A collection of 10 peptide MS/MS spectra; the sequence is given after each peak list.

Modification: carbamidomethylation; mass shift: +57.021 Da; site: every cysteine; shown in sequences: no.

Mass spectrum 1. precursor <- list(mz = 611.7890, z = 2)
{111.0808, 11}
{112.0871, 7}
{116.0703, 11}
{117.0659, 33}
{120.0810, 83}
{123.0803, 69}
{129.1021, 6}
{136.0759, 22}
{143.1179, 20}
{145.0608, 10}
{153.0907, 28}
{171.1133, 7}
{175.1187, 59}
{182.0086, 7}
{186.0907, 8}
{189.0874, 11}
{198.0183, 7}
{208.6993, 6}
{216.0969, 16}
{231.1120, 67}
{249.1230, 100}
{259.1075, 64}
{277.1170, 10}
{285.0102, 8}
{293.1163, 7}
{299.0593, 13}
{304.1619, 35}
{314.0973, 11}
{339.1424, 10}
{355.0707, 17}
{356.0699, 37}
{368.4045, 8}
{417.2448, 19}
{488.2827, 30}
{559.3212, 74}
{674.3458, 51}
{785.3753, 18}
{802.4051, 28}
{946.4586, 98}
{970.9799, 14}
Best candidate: EFGSQDAALER [99%]
Ion assignments:
mz,ion
249.1230,a2
946.4586,y9
120.0810,imm F
559.3212,y5
259.1075,b2-18
175.1187,y1
674.3458,y6
304.1619,y2
117.0659,internal GS-28
488.2827,y4
802.4051,y7
417.2448,y3
785.3753,y7-17
216.0969,internal SQ
277.1170,b2
145.0608,internal GS
112.0871,imm R-17

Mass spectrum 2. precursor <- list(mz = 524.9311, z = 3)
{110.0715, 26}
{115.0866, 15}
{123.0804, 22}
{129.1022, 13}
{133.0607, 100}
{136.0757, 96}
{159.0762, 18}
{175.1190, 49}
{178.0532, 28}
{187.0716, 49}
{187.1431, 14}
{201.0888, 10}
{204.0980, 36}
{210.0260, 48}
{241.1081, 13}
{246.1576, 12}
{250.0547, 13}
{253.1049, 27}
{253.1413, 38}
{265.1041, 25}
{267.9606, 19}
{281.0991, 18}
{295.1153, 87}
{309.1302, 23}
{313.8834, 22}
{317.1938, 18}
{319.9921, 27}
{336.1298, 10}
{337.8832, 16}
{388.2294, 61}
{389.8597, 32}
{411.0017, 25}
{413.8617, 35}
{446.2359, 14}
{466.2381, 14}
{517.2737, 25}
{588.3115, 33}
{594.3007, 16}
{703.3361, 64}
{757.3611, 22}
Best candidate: QSHLQYLDAEAAAR [99%]
Ion assignments:
mz,ion
136.0757,imm Y
703.3361,y7
388.2294,y4
175.1190,y1
588.3115,y6
110.0715,imm H
517.2737,y5
757.3611,b6
317.1938,y3
594.3007,b5
466.2381,b4
246.1576,y2
336.1298,b3-17

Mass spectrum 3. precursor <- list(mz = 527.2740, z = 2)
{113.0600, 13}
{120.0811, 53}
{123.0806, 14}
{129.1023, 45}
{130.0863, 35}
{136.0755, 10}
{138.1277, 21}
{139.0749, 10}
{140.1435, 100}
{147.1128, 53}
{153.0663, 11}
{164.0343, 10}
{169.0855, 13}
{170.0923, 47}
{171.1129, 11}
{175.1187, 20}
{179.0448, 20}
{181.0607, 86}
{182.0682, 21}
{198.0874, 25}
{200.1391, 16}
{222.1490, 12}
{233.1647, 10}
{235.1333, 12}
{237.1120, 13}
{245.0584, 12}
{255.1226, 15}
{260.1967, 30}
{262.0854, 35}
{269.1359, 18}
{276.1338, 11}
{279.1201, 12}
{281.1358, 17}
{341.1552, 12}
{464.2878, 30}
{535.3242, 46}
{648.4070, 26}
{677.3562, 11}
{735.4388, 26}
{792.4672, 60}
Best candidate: NM[Oxidation]GSLAGFIK [99%]
Ion assignments:
mz,ion
792.4672,y8
120.0811,imm F
147.1128,y1
535.3242,y5
129.1023,y1-18
262.0854,b2
130.0863,y1-17
260.1967,y2
464.2878,y4
735.4388,y7
648.4070,y6
198.0874,b2-64
245.0584,b2-17
276.1338,internal AGF

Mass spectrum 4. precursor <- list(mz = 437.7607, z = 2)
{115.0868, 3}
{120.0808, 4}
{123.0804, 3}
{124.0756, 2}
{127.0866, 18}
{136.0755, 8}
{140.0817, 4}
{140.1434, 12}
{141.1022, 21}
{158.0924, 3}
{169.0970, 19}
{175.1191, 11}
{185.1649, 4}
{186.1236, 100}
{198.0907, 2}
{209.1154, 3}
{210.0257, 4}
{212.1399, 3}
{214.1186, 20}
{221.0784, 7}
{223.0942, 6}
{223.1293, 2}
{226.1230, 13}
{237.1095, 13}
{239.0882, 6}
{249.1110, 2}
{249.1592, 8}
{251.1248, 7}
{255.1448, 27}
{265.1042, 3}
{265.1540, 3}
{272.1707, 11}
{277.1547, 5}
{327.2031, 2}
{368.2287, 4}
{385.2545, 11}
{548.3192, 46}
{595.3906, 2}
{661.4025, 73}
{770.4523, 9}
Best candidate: NVLYLPR [99%]
Ion assignments:
mz,ion
186.1236,a2
661.4025,y5
548.3192,y4
255.1448,y2-17
214.1186,b2
272.1707,y2
385.2545,y3
175.1191,y1
136.0755,imm Y
249.1592,internal LY-28
277.1547,internal LY
368.2287,y3-17
158.0924,y1-17
327.2031,b3

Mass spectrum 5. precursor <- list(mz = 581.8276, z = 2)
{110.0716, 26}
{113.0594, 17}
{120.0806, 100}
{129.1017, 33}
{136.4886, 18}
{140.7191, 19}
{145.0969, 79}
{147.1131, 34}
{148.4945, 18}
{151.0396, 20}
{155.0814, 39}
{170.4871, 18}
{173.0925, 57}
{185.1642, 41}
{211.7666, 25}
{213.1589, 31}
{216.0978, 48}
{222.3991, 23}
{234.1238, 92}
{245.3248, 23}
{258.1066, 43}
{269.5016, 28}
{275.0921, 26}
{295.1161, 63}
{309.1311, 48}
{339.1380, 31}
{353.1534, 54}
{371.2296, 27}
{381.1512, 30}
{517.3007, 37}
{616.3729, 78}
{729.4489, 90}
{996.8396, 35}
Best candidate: ATNFLVEQIK [99%]
Ion assignments:
mz,ion
120.0806,imm F
729.4489,y6
145.0969,a2
616.3729,y5
173.0925,b2
216.0978,internal TN
258.1066,internal EQ
185.1642,internal LV-28
155.0814,b2-18
517.3007,y4
147.1131,y1
129.1017,y1-18
213.1589,internal LV
371.2296,y3-17

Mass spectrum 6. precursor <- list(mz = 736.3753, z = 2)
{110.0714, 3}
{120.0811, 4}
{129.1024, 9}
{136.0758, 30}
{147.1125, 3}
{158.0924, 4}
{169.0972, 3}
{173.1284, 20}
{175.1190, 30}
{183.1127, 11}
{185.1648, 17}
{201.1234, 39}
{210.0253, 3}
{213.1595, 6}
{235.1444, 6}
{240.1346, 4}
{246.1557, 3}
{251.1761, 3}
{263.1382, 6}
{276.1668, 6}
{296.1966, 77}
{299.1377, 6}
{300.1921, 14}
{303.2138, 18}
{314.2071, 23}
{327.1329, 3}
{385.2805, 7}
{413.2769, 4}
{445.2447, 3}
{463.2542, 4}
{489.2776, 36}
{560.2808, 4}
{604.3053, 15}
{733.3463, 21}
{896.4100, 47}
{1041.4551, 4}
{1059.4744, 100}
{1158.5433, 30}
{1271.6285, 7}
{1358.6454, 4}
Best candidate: ISLVYYEDGEKR [99%]
Ion assignments:
mz,ion
1059.4744,y8
296.1966,b3-18
896.4100,y7
201.1234,b2
489.2776,y4
175.1190,y1
136.0758,imm Y
1158.5433,y9
314.2071,b3
733.3463,y6
173.1284,a2
303.2138,y2
185.1648,internal LV-28
604.3053,y5
300.1921,internal SLV
183.1127,b2-18
1271.6285,y10
385.2805,a4
213.1595,internal LV
299.1377,internal YY-28
235.1444,internal VY-28
263.1382,internal VY
158.0924,y1-17
1041.4551,y8-18
413.2769,b4
463.2542,internal SLVY
327.1329,internal YY

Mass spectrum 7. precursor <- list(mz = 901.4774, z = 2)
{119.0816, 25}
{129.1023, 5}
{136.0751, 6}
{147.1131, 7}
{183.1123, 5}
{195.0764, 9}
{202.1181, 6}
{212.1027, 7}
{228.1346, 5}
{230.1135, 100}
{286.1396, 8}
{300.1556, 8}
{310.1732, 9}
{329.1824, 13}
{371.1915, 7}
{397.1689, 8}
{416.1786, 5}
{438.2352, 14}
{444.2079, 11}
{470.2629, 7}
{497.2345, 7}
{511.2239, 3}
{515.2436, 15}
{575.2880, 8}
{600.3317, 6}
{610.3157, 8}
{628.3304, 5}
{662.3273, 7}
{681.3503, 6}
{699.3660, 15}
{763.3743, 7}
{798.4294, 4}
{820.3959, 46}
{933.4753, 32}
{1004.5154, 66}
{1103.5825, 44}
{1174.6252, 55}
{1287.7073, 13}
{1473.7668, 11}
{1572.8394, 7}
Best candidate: TQVDALAVAIGTSHGAYK [99%]
Ion assignments:
mz,ion
230.1135,b2
1004.5154,y10
1174.6252,y12
820.3959,y8
1103.5825,y11
933.4753,y9
699.3660,b7
515.2436,b5
438.2352,y4
1287.7073,y13
329.1824,b3
444.2079,b4
1473.7668,y15
310.1732,y2
575.2880,y5
300.1556,internal DAL
286.1396,internal VDA
610.3157,b6-18
763.3743,y7
212.1027,b2-18
147.1131,y1
1572.8394,y16
662.3273,y6
497.2345,b5-18
371.1915,internal DALA
600.3317,a6
202.1181,a2
136.0751,imm Y
681.3503,b7-18
129.1023,y1-18
628.3304,b6
228.1346,internal QV
798.4294,b8

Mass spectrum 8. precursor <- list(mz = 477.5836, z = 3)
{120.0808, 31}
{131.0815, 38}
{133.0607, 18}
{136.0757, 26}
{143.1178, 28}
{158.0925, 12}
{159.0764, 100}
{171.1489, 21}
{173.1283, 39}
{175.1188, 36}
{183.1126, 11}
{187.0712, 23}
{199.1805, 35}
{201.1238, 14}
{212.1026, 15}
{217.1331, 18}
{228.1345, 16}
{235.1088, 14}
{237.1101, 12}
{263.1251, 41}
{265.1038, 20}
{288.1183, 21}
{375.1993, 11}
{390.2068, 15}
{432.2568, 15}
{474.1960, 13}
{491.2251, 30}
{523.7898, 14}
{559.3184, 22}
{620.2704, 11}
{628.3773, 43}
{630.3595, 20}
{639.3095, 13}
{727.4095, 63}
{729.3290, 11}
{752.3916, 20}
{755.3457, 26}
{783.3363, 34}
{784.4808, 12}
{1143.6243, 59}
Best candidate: TGEPFDRPVTVGR [99%]
Ion assignments:
mz,ion
159.0764,b2
1143.6243,y10
628.3773,y6
131.0815,a2
175.1188,y1
120.0808,imm F
288.1183,b3
432.2568,y4
523.7898,y9^2+
784.4808,y7
158.0925,y1-17

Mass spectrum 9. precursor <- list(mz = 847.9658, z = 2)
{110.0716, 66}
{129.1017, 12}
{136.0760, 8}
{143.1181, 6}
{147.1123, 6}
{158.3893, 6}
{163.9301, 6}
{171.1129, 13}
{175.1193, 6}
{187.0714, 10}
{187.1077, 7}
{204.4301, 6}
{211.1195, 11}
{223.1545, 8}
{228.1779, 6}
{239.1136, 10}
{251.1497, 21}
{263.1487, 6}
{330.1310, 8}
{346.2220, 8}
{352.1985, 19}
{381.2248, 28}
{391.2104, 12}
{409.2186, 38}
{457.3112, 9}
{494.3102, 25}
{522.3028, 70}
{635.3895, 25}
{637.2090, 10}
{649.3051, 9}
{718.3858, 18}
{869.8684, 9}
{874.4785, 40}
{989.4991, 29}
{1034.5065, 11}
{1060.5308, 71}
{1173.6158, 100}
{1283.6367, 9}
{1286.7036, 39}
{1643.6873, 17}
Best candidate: AVTHLIADGVTASNLGR [99%]
Ion assignments:
mz,ion
1173.6158,y12
1060.5308,y11
522.3028,b5
110.0716,imm H
874.4785,y9
1286.7036,y13
409.2186,b4
989.4991,y10
381.2248,a4
635.3895,b6
494.3102,a5
251.1497,internal HL
352.1985,internal THL
718.3858,y7
171.1129,b2
391.2104,b4-18
211.1195,internal TH-28
239.1136,internal TH
187.0714,internal AD
223.1545,internal HL-28
143.1181,a2
175.1193,y1

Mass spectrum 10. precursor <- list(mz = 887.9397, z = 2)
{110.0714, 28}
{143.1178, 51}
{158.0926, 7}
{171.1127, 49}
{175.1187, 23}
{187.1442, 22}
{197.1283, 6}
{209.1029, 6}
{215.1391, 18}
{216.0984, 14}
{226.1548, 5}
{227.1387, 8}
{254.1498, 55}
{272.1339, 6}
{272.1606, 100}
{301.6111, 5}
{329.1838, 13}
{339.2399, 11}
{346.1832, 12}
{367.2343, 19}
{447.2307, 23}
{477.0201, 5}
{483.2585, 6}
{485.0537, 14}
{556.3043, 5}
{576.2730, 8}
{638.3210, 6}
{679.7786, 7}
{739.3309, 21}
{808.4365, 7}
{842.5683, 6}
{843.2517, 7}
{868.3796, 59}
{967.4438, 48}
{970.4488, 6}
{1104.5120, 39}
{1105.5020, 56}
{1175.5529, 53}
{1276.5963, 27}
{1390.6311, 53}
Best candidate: GITINTAHVEYETGNR [99%]
Ion assignments:
mz,ion
272.1606,b3
868.3796,y7
254.1498,b3-18
1390.6311,y12
1175.5529,y10
143.1178,a2
171.1127,b2
967.4438,y8
1104.5120,y9
110.0714,imm H
1276.5963,y11
447.2307,y4
175.1187,y1
187.1442,internal IT-28
739.3309,y6
367.2343,b4-18
215.1391,internal IT
216.0984,internal NT
329.1838,internal TIN
346.1832,y3
576.2730,y5
808.4365,b8
158.0926,y1-17
197.1283,internal IT-18
272.1339,y2-17
209.1029,internal AH

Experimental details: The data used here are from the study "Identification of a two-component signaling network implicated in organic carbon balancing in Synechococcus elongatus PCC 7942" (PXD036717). Sample: Synechococcus elongatus PCC 7942 = FACHB-805. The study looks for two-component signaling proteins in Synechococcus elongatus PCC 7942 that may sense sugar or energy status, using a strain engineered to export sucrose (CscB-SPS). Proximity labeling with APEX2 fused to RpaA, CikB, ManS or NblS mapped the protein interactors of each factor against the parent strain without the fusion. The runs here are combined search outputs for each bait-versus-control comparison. Digestion: trypsin. Instrument = Q Exactive. Fragment m/z values are singly charged equivalents where a charge could be assigned, and as recorded otherwise.